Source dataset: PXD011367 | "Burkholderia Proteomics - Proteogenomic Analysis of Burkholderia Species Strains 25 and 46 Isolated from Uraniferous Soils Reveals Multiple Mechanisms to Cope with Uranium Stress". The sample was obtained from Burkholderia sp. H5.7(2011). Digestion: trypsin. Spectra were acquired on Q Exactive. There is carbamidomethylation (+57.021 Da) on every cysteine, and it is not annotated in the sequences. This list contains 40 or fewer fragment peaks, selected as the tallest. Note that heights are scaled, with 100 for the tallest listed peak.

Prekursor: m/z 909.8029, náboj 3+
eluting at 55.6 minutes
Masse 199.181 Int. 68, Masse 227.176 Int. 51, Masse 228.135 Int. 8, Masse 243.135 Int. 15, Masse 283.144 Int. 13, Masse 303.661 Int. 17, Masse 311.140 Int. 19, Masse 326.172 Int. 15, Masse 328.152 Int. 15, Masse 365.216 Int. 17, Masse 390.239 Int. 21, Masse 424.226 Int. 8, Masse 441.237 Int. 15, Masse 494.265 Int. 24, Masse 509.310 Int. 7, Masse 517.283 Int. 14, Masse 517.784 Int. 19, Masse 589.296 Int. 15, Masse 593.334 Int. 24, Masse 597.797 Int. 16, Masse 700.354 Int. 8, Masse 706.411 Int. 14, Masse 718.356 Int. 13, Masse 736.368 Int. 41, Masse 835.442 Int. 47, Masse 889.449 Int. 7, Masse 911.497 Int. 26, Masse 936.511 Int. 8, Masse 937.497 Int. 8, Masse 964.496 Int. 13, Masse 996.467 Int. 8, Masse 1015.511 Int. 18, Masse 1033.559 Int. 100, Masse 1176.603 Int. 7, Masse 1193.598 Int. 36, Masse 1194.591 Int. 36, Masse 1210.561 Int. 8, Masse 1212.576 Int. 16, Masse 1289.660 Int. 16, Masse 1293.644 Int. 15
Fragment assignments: 365.216 y3 | 494.265 y4 | 593.334 y5 | 706.411 y6 | 835.442 y7 | 936.511 y8 | 1033.559 y9 | 517.283 y9^2+ | 1193.598 y10 | 227.176 b2 | 390.239 b3 | 718.356 b11^2+ | 199.181 a2 | 243.135 internal-EI | 283.144 internal-YF-28 | 311.140 internal-YF | 328.152 internal-PTE | 424.226 internal-IYF | 441.237 internal-PTEI | 589.296 internal-PKDFT | 736.368 internal-PKDFTF
Shortlist:
#1 IIYFYPKDFTFVCPTEIVEFAK - 99%
Elemental formula: C134H191N25O34S
Error: +6.0 ppm
Cleavages seen: 11 of 21
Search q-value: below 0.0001
Stretches of unproven order: F4-F11, F20-K22